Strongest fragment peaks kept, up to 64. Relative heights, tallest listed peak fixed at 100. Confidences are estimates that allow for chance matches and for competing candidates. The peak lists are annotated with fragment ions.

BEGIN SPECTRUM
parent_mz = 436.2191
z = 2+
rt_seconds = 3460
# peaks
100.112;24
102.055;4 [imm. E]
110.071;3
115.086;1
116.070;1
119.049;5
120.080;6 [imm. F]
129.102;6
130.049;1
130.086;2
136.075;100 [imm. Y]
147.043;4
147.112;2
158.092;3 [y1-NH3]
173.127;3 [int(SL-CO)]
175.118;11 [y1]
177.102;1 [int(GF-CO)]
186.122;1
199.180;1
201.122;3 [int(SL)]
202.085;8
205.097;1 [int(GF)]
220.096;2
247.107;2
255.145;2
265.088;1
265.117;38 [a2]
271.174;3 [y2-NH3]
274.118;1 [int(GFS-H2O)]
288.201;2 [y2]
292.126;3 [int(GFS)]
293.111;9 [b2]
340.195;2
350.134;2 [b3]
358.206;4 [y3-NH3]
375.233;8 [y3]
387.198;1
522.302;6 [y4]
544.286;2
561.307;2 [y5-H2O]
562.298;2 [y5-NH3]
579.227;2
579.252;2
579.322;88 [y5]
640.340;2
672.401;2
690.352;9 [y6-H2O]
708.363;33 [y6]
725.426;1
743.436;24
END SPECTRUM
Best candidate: YEGFSLR
How sure: high
Other possibilities: none
Elemental formula: C40H58N10O12
Monoisotopic mass: 870.4236 Da
Precursor mass error: +0.1 ppm
Intensity explained: 77%
Source protein: Phage protein (GXM18_17845, A0ABX6JAP7)
Organism: Blautia producta

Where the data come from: In terms of species, the sample is from Blautia producta ATCC 27340 = DSM 2950. Experimental condition: strain: DSM 2950; genome: CP039126; material: cells; time: exponential phase; medium: YCFA; extract: low-molecular-weight fraction, basic depletion (ACN/TEAB). Cleaved with trypsin. Ions fragmented via HCD.